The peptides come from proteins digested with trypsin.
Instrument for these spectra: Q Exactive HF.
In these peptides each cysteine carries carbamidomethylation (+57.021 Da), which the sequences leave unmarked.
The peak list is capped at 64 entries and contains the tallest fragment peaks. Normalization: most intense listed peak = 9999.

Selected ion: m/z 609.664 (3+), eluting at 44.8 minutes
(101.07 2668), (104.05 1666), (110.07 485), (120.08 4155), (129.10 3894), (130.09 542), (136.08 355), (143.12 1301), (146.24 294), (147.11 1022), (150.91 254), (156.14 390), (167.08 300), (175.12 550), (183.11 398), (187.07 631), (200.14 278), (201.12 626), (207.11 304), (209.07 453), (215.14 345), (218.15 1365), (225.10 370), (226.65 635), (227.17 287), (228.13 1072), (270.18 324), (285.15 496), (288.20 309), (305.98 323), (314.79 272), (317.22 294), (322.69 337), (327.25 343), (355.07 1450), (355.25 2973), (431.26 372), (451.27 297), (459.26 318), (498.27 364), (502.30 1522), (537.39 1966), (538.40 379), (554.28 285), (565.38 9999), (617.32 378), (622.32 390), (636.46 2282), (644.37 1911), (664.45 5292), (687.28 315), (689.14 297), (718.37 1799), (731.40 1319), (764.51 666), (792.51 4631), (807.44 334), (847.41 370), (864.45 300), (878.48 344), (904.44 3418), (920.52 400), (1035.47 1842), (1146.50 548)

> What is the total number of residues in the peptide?
It has 17 residues.

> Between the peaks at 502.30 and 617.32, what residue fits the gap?
Observed difference: 115.02. Matching residue: aspartate (D). Residue mass: 115.03.

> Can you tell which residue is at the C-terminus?
K = lysine.

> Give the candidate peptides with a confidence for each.
- RVVPLVQMGETDANVAK (very high)

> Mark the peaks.
b_5 565.38 | b_6 664.45 | b_7 792.51 | b_2-NH3++ 120.08 | y_1-H2O 129.10 | y_9 904.44 | b_3 355.25 | imm. Q 101.07 | a_6 636.46 | a_5 537.39 | y_10 1035.47 | y_7 718.37 | imm. M 104.05 | y_5 502.30 | y_2 218.15 | internal VQ 228.13 | y_1 147.11 | a_7 764.51 | b_4++ 226.65 | internal GE 187.07 | y_2-NH3 201.12 | y_11-NH3 1146.50 | y_1-NH3 130.09 | internal ANV 285.15 | y_6 617.32 | y_4 431.26 | y_8 847.41 | a_3 327.25 | y_3 317.22 | y_2-H2O 200.14

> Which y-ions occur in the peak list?
y1, y2, y3, y4, y5, y6, y7, y8, y9 and y10.